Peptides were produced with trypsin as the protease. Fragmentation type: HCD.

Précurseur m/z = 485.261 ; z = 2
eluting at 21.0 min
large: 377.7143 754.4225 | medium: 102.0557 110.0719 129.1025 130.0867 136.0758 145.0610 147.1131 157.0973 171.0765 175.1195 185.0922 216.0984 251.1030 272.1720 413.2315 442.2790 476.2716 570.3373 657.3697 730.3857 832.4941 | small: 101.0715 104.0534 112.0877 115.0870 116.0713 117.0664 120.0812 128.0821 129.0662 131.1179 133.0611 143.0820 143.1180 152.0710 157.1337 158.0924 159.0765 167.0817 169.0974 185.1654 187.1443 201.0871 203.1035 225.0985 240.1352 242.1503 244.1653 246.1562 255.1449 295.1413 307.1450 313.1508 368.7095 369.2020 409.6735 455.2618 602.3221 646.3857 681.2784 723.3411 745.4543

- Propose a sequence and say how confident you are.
  SGAPSQGIPR, very high, 99%

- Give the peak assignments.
  immonium Q = 101.0715, immonium R-NH3 = 112.0877, a2 = 117.0664, GA internal = 129.0662, b2 = 145.0610, PS-CO internal = 157.0973, y1-NH3 = 158.0924, PS-H2O internal = 167.0817, AP internal = 169.0974, y1 = 175.1195, PS internal = 185.0922, b3 = 216.0984, y2-NH3 = 255.1449, y2 = 272.1720, b4-H2O = 295.1413, b4 = 313.1508, y7-H2O++ = 368.7095, y7-NH3++ = 369.2020, y7++ = 377.7143, y8++ = 413.2315, y4 = 442.2790, y5 = 570.3373, y6 = 657.3697, y7 = 754.4225

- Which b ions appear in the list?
  b2, b3 and b4.

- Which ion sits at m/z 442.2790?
  It is y4 at m/z 442.2790: the last 4 residues (GIPR), charge 1+.

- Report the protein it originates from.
  Zinc finger protein GLI2 (GLI2, P10070), residues 1209 to 1218.